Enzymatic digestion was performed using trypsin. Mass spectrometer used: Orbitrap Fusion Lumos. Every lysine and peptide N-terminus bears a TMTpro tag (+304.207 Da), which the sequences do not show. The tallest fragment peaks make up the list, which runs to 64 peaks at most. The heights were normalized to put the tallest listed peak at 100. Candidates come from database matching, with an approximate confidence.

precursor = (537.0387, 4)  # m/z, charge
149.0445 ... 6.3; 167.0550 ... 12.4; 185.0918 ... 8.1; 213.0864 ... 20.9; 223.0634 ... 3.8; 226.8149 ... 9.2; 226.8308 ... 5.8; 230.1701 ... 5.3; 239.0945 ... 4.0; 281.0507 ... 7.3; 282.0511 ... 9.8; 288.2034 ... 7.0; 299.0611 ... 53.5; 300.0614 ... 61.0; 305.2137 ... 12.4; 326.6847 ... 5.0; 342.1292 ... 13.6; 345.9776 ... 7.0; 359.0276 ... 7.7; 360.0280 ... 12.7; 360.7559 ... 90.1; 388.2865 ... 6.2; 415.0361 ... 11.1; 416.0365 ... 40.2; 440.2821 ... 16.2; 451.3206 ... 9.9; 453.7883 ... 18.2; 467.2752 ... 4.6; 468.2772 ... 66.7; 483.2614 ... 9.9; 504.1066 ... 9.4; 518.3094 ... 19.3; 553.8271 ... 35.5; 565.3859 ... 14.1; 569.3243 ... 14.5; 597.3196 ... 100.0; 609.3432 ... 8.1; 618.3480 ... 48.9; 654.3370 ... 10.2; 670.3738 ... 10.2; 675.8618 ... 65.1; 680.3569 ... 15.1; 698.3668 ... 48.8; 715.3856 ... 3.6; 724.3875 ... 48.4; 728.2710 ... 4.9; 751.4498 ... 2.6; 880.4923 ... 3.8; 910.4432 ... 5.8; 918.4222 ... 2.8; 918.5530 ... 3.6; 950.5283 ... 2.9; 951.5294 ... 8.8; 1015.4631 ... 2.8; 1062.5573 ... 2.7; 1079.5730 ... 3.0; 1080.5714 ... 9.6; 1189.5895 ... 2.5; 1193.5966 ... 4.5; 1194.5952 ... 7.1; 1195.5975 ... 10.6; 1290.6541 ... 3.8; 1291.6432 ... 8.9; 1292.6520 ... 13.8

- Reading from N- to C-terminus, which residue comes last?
  Lysine, symbol K.

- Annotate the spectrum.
  int. PD-CO: 185.0918
int. PD: 213.0864
whole tag: 305.2137
int. PDE: 342.1292
y3++: 360.7559
a1+: 440.2821
y1+: 451.3206
y5++: 453.7883
b1+: 468.2772
y10+++: 483.2614
y6++: 518.3094
y7++: 553.8271
a2+: 569.3243
b2+: 597.3196
y8-H2O++: 609.3432
y8++: 618.3480
a3+: 670.3738
y9++: 675.8618
b3-H2O+: 680.3569
b3+: 698.3668
y10-H2O++: 715.3856
y10++: 724.3875
b5+: 910.4432

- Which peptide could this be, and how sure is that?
  YETPDEAEADIRK
Reliability: near certain, 99%